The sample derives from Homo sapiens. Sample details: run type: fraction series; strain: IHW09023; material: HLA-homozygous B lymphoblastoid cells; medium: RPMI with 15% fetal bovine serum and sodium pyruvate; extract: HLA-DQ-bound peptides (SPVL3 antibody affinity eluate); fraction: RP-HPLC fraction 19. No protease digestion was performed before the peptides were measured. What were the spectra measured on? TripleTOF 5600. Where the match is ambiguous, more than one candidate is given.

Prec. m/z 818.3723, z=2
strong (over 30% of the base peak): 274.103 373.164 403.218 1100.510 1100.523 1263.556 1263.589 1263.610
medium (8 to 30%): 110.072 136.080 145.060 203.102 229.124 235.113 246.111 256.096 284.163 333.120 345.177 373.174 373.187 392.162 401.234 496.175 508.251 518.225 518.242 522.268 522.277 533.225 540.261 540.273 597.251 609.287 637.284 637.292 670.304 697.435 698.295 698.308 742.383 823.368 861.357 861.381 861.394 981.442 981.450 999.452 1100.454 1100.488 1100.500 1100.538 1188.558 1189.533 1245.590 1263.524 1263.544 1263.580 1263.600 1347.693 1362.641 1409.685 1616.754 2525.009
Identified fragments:
y4: 403.218
y5 +H: 540.273
y9: 999.452
y10 +T: 1100.500
y11 +Y: 1263.556
y12 +V: 1362.641
b2 +SG: 145.060
b3 +E: 274.103
b4 +V: 373.174
b6 +YT: 637.284
y5-H2O: 522.268
y9-H2O: 981.442
b3-H2O: 256.096
b5-H2O: 518.225
a3: 246.111
a4: 345.177
a6: 609.287
int(PSV): 284.163
int(TCQ): 333.120
imm(H): 110.072
Leading candidate: SGEVYTCQVEHPSVT 0.99
Modifications: none | Calculated mass: 1634.7246 Da | Bond coverage: 7 of 14 | Precursor neutral mass: 1634.730 Da | Residues whose order the peaks leave open: S1-G2, C7-E10, P12-T15